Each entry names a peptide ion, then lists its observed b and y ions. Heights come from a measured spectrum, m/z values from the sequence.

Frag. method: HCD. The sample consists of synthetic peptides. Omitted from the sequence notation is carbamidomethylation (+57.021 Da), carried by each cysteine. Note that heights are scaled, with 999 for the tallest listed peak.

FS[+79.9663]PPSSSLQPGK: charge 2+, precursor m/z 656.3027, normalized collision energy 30
147.11	50	y1
204.13	40	y2
301.19	779	y3
315.07	80	b2
429.25	50	y4
450.74	60	y9 2+
499.27	909	y10 2+
542.33	30	y5
629.36	50	y6
716.39	60	y7
803.43	130	y8
900.48	999	y9
997.53	130	y10

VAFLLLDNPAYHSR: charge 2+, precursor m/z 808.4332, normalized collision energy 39
171.11	480	b2
175.12	240	y1
262.15	190	y2
318.18	859	b3
399.21	230	y3
431.27	160	b4
544.35	40	b5
562.27	180	y4
633.31	80	y5
730.36	739	y6
844.41	999	y7
959.43	529	y8
1072.52	589	y9
1185.60	430	y10
1298.69	110	y11
1445.75	30	y12

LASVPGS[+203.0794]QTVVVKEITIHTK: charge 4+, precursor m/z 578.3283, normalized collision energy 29
147.11	60	y1
185.13	999	b2
248.16	70	y2
272.16	599	b3
371.23	160	b4
385.22	70	y3
584.36	60	y10 2+
599.35	50	y5
647.36	949	y16 3+
684.42	80	y12 2+
841.48	60	y7
970.54	350	y16 2+
1167.71	160	y10
1266.78	70	y11

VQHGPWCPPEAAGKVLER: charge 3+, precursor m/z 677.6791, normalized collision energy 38
175.12	559	y1
228.13	120	b2
351.22	40	y6 2+
365.19	370	b3
386.74	60	y7 2+
417.25	230	y3
422.21	150	b4
433.19	60	b7 2+
481.72	130	b8 2+
516.31	370	y4
535.30	430	y10 2+
583.83	699	y11 2+
644.41	140	y5
663.85	60	y12 2+
701.43	539	y6
705.35	130	b6
772.47	549	y7
843.50	749	y8
865.38	350	b7
902.45	50	y16 2+
972.55	350	y9
1069.60	999	y10
1166.65	929	y11
1326.68	60	y12

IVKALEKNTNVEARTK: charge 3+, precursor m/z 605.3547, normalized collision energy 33
147.11	60	y1
213.16	190	b2
248.16	20	y2
341.25	20	b3
352.21	20	y6 2+
404.26	30	y3
409.23	20	y7 2+
412.29	100	b4
459.75	40	y8 2+
475.30	230	y4
516.78	60	y9 2+
525.38	30	b5
556.33	70	b10 2+
580.82	140	y10 2+
604.34	380	y5
645.34	170	y11 2+
654.42	30	b6
701.89	350	y12 2+
703.41	190	y6
737.40	899	y13 2+
782.51	20	b7
783.95	30	b14 2+
801.45	999	y14 2+
817.45	130	y7
850.99	130	y15 2+
918.50	130	y8
1032.54	160	y9
1160.64	30	y10
1289.68	40	y11

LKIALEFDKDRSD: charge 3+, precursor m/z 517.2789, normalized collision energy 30
134.04	230	y1
221.08	20	y2
242.19	120	b2
310.65	30	y5 2+
355.27	50	b3
377.18	40	y3
426.31	10	b4
441.70	70	y7 2+
492.20	40	y4
506.22	60	y8 2+
562.76	160	y9 2+
598.28	420	y10 2+
620.30	70	y5
654.83	999	y11 2+
718.87	270	y12 2+
735.33	60	y6
882.40	100	y7
1011.44	50	y8
1124.52	40	y9
1195.56	20	y10

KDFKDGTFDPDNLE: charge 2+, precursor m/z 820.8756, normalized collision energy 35
148.06	333	y1
244.13	354	b2
261.14	530	y2
375.19	83	y3
391.20	468	b3
470.23	31	b8 2+
490.21	21	y4
519.29	375	b4
527.75	427	b9 2+
576.27	31	b10 2+
587.27	447	y5
625.78	21	y11 2+
633.79	354	b11 2+
634.32	323	b5
690.81	312	b12 2+
702.29	73	y6
747.35	83	b13 2+
792.39	177	b7
939.46	239	b8
1054.48	999	b9
1151.54	21	b10
1250.55	10	y11
1266.56	94	b11
1380.61	52	b12

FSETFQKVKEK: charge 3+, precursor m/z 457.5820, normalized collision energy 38
147.11	898	y1
235.11	339	b2
276.16	643	y2
316.21	34	y5 2+
380.24	51	y6 2+
404.25	999	y3
453.77	288	y7 2+
465.20	102	b4
503.32	931	y4
504.30	542	y8 2+
568.82	102	y9 2+
612.34	254	y10 2+
631.41	762	y5
759.47	372	y6
906.54	372	y7
1007.59	254	y8
1095.58	51	b9

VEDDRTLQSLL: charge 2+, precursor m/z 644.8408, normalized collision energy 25
132.10	116	y1
229.12	267	b2
245.19	256	y2
332.22	139	y3
344.15	35	b3
460.28	81	y4
479.24	290	b8 2+
522.75	813	b9 2+
579.29	244	b10 2+
615.27	58	b5
716.32	46	b6
829.41	337	b7
957.46	743	b8
1044.50	999	b9
1060.56	325	y9
1157.58	267	b10
1189.61	58	y10

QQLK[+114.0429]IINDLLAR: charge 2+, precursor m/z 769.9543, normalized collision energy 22
175.12	190	y1
246.16	320	y2
257.12	290	b2
359.24	170	y3
370.21	180	b3
472.32	240	y4
585.35	200	y9 2+
587.35	170	y5
612.35	150	b4
641.90	440	y10 2+
701.39	689	y6
705.92	70	y11 2+
725.43	140	b5
814.48	969	y7
838.51	130	b6
927.56	999	y8
952.56	30	b7
1067.58	70	b8
1169.70	350	y9
1282.78	310	y10
1293.75	70	b10
1364.79	50	b11

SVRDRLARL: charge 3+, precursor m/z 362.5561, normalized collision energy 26
187.11	190	b2
307.67	380	b5 2+
314.72	999	y5 2+
343.21	666	b3
359.24	428	y3
364.21	48	b6 2+
372.23	238	y6 2+
399.73	95	b7 2+
458.24	666	b4
472.32	428	y4
477.78	95	b8 2+

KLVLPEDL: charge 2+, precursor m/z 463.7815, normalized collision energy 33
132.10	999	y1
242.19	90	b2
247.13	490	y2
341.25	210	b3
376.17	30	y3
398.23	120	b7 2+
454.34	859	b4
473.22	490	y4
551.39	60	b5
586.31	60	y5
680.43	160	b6
795.46	310	b7

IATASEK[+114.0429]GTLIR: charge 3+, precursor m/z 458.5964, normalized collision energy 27
175.12	220	y1
185.13	500	b2
286.18	50	b3
288.20	190	y2
401.25	100	y6 2+
401.29	160	y3
408.22	30	b7 2+
465.77	90	y7 2+
502.33	210	y4
509.29	649	y8 2+
544.81	260	y9 2+
559.36	999	y5
573.29	50	b6
595.33	719	y10 2+
600.34	40	b11 2+
630.85	689	y11 2+
801.49	260	y6
930.54	130	y7
973.49	40	b9
1017.57	280	y8
1088.61	30	y9